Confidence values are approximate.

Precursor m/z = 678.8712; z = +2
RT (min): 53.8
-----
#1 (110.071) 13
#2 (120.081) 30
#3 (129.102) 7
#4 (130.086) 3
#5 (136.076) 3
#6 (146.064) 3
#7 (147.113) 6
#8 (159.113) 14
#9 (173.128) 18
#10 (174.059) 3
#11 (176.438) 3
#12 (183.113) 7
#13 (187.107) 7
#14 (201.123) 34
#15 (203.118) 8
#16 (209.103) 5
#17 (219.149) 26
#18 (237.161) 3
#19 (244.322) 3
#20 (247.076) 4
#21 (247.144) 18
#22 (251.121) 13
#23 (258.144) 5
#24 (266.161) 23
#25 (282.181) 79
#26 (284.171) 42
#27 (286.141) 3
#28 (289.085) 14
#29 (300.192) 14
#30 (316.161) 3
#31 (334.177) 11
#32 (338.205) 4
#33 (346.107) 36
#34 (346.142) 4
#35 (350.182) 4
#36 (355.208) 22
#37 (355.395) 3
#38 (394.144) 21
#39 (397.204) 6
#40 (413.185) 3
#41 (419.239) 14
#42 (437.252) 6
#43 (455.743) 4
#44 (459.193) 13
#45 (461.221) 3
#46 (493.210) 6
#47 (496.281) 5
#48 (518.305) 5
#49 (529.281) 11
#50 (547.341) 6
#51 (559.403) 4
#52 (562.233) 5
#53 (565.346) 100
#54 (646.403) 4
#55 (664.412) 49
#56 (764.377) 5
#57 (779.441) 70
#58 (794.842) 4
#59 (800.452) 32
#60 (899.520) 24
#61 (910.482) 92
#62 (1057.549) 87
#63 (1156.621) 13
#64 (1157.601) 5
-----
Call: LSVFMDVPLAHK
Certainty: 99%
Mods: none | Monoisotopic mass: 1355.7271 Da | Mass error: +0.5 ppm | Share of listed intensity explained: 78% | Species: Homo sapiens
Fragment ions: imm. H = 110.071 | imm. F = 120.081 | y1-H2O = 129.102 | y1-NH3 = 130.086 | y1 = 147.113 | int SV-CO = 159.113 | a2 = 173.128 | b2-H2O = 183.113 | int SV = 187.107 | b2 = 201.123 | int AH = 209.103 | int VF-CO = 219.149 | int MD = 247.076 | int VF = 247.144 | y2-H2O = 266.161 | b3-H2O = 282.181 | y2 = 284.171 | b3 = 300.192 | int SVF = 334.177 | int MDV = 346.142 | y3 = 355.208 | int FMD = 394.144 | int PLAH = 419.239 | y8 2+ = 455.743 | int VFMD = 493.210 | y9 2+ = 529.281 | y5 = 565.346 | y6 = 664.412 | y7 = 779.441 | y8 = 910.482 | y9 = 1057.549 | y10 = 1156.621

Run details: Origin (species): Homo sapiens. For these spectra the fragmentation method was HCD.